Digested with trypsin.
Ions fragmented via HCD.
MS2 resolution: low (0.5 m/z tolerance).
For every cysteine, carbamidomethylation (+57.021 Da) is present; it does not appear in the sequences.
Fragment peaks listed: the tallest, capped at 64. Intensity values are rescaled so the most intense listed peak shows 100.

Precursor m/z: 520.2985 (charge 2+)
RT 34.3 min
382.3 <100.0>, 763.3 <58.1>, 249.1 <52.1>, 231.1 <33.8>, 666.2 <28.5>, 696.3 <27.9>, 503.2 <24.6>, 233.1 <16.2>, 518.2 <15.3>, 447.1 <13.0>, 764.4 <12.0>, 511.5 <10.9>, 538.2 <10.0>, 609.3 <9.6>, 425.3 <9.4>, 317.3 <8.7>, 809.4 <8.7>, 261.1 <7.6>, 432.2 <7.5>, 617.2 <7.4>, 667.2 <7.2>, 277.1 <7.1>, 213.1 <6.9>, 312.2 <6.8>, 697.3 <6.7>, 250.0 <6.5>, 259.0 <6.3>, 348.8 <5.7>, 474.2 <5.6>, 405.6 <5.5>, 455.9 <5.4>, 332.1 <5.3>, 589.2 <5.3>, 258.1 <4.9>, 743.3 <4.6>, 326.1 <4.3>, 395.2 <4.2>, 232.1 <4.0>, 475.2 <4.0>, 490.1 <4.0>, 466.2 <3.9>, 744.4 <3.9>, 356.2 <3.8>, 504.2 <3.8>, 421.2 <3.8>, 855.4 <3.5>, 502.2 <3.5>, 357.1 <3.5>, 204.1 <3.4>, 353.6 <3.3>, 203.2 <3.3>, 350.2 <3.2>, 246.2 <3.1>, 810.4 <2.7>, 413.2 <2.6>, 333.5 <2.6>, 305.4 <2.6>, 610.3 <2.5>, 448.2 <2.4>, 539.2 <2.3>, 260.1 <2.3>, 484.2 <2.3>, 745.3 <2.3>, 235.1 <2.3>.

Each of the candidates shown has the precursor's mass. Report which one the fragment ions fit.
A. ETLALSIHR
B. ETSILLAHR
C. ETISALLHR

C. b and y ions matched: 8 for A, 8 for B and 12 for C.

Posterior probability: 99%
Matched peaks:
- a2, 203.2
- b2-H2O, 213.1
- b2, 231.1
- y2, 312.2
- b3-H2O, 326.1
- b4-H2O, 413.2
- y3, 425.3
- b5-H2O, 484.2
- b5, 502.2
- precursor-H2O²⁺, 511.5
- y4, 538.2
- y4 M+1, 539.2
- y5, 609.3
- y5 M+1, 610.3
- y6, 696.3
- y6 M+1, 697.3
- y7, 809.4
- y7 M+1, 810.4